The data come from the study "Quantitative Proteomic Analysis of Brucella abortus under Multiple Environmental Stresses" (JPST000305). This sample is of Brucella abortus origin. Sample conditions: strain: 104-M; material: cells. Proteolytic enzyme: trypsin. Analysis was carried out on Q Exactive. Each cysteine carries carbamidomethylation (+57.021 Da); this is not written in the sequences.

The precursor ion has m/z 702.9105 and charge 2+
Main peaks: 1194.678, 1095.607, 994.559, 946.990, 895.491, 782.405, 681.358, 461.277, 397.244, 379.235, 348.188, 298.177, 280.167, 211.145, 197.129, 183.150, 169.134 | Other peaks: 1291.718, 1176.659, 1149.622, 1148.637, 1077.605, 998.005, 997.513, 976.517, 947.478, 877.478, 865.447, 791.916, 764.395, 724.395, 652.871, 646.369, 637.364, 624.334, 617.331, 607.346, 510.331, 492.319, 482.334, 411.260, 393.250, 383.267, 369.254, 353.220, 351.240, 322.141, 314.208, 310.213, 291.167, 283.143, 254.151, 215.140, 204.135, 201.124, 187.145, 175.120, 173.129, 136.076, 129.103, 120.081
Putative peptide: IPVTVLTGYLGSGK
Assignment confidence: 99%
Other candidates: none
Modifications: none; Molecular formula: C65H109N15O19; Calculated mass: 1403.8024 Da; Explained intensity: 86%; Backbone bonds with an ion: 12 of 13; Protein: Cobalamin synthesis protein/P47K family protein (BruAb2_0247, Q579K0); Position in protein: 15-28; Measured neutral mass: 1403.806 Da; Stretches of unproven order: G13-K14
Annotated peaks:
204.135,y2 +GK
291.167,y3 +S
348.188,y4 +G
461.277,y5 +L
624.334,y6 +Y
681.358,y7 +G
782.405,y8 +T
895.491,y9 +L
994.559,y10 +V
1095.607,y11 +T
1194.678,y12 +V
1291.718,y13 +P
646.369,y13 2+
211.145,b2 +IP
310.213,b3 +V
411.260,b4 +T
510.331,b5 +V
129.103,y1-H2O
764.395,y8-H2O
877.478,y9-H2O
1077.605,y11-H2O
1176.659,y12-H2O
637.364,y13-H2O 2+
393.250,b4-H2O
492.319,b5-H2O
183.150,a2
383.267,a4
482.334,a5
169.134,internal-PV-CO
173.129,internal-VT-CO
187.145,internal-LT-CO
197.129,internal-PV
201.124,internal-VT
215.140,internal-LT
280.167,internal-PVT-H2O
298.177,internal-PVT
314.208,internal-TVL
322.141,internal-TGY
397.244,internal-PVTV
136.076,immonium Y